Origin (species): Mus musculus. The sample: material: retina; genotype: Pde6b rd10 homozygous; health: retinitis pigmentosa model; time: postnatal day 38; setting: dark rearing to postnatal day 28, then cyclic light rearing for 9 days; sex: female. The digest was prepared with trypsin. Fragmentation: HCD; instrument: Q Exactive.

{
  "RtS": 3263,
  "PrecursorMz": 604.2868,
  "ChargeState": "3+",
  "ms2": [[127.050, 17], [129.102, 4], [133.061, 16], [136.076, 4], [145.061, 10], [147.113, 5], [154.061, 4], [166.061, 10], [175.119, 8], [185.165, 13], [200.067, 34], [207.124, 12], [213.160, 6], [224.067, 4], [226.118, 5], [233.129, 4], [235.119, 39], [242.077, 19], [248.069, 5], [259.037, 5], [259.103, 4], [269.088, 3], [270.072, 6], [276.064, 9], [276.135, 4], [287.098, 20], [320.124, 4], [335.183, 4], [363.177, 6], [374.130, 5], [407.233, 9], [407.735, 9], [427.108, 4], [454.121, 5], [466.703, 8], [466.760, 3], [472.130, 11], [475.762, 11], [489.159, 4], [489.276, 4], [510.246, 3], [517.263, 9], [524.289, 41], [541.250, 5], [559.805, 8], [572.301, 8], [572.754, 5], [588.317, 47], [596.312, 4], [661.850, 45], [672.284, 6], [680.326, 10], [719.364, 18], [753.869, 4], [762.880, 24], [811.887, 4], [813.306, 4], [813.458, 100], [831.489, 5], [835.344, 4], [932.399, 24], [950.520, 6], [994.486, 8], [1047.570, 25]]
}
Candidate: [Carbamidomethyl]-DNSDFGAPHPQVQSVR (weak) or D[Carbamidomethyl]NSDFGAPHPQVQSVR (very weak)
Too few site-determining ions to place the modification firmly.
Precursor neutral mass: 1809.839 Da
Peak labels for the first candidate:
813.458 y7
588.317 y11^2+
661.850 y12^2+
524.289 y9^2+
235.119 int PH
1047.570 y9
762.880 y14^2+
287.098 b2
719.364 y13^2+
207.124 int PH-28
472.130 b4-17
475.762 y8^2+
145.061 a1
407.233 y7^2+
175.119 y1
559.805 y10^2+
363.177 int HPQ
950.520 y8
270.072 b2-17
226.118 int PQ
374.130 b3
320.124 int DFG
489.159 b4
489.276 y4
259.103 a2
753.869 y14-18^2+
276.135 int FGA
466.760 y8-18^2+
269.088 b2-18